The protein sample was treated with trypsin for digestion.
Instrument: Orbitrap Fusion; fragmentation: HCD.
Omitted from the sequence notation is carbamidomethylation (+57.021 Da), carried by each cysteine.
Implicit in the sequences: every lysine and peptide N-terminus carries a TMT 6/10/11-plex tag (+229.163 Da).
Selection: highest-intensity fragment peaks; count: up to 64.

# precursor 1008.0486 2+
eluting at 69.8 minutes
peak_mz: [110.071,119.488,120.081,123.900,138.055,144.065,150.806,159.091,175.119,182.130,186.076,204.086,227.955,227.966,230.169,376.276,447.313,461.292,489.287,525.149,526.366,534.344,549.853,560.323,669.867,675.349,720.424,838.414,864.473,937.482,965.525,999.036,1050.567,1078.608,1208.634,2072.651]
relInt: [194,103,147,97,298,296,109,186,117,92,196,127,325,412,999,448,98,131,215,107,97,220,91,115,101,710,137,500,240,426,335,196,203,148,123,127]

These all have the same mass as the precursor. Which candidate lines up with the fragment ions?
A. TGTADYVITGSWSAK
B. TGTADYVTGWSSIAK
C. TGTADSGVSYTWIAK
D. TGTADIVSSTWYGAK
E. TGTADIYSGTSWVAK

Select A (TGTADYVITGSWSAK).

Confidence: 0.99
Marked peaks:
m/z 230.169: intact tag
m/z 675.349: b5
m/z 838.414: b6
m/z 376.276: y1
m/z 937.482: b7
m/z 965.525: y7
m/z 864.473: y6
m/z 534.344: y3
m/z 489.287: b3
m/z 1050.567: b8
m/z 999.036: prec-H2O++
m/z 159.091: imm(W)
m/z 1078.608: y8
m/z 720.424: y4
m/z 461.292: a3
m/z 1208.634: b10
m/z 560.323: b4
m/z 447.313: y2